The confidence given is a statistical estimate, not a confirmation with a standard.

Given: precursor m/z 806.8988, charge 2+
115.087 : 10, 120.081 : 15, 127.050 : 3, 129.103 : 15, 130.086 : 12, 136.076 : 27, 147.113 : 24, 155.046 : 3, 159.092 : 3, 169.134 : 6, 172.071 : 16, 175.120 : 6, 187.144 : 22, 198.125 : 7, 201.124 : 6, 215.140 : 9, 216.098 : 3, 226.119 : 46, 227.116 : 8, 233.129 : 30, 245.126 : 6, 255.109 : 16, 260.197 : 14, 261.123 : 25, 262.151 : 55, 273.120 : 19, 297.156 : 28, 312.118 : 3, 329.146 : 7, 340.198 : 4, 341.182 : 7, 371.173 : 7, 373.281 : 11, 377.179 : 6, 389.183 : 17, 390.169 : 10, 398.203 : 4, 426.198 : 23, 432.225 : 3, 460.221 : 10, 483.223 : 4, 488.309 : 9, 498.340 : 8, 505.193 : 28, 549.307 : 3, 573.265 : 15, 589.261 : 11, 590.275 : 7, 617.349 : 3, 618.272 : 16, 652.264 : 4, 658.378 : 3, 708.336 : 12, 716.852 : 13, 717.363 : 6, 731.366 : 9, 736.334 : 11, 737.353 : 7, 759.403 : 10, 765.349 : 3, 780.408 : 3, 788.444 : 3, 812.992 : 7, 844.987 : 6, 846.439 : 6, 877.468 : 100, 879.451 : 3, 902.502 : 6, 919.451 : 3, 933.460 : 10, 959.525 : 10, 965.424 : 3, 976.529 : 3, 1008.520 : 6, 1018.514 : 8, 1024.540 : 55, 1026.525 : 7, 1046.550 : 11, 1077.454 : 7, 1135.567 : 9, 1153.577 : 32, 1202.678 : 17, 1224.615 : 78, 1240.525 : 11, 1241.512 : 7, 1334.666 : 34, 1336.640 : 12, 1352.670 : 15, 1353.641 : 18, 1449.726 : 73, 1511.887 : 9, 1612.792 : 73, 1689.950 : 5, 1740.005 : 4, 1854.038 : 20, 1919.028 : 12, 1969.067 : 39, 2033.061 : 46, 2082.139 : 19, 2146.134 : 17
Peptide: YPQAEFPYEDLIK [0.99]
Mods: none
Mass error: +0.6 ppm
Bonds covered: 12 of 12
Protein: Mannosyl-oligosaccharide glucosidase (SMACR_02453, A0A8S8ZVH8)
Protein positions: 136-148
Precursor neutral mass: 1611.783 Da
Order not fixed by the main ion series: none
Identified fragments:
120.081,imm. F
129.103,y1-18
130.086,y1-17
136.076,imm. Y
147.113,y1
198.125,int(PQ-28)
226.119,int(PQ)
233.129,a2
260.197,y2
261.123,b2
297.156,int(PQA)
329.146,int(QAE)
371.173,b3-18
373.281,y3
389.183,b3
390.169,int(PYE)
426.198,int(PQAE)
432.225,a4
460.221,b4
488.309,y4
505.193,int(PYED)
573.265,int(PQAEF)
589.261,b5
617.349,y5
708.336,a6
716.852,y12-17(2+)
731.366,int(PYEDLI)
736.334,b6
780.408,y6
877.468,y7
1024.540,y8
1135.567,y9-18
1153.577,y9
1224.615,y10
1240.525,b10
1334.666,y11-18
1352.670,y11
1449.726,y12
1612.792,precursor

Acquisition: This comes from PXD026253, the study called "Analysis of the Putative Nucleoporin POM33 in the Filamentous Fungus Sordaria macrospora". In terms of species, the sample is from Sordaria macrospora. Experimental condition: material: mycelium; medium: biomalt maize medium (BMM), liquid; time: 3 days growth; extract: anti-TagRFP-T pulldown, in-gel tryptic digest. Digestion protease: trypsin. Which instrument? Q Exactive HF. Processing: isotope clusters collapsed and converted to charge 1; other peaks left as measured.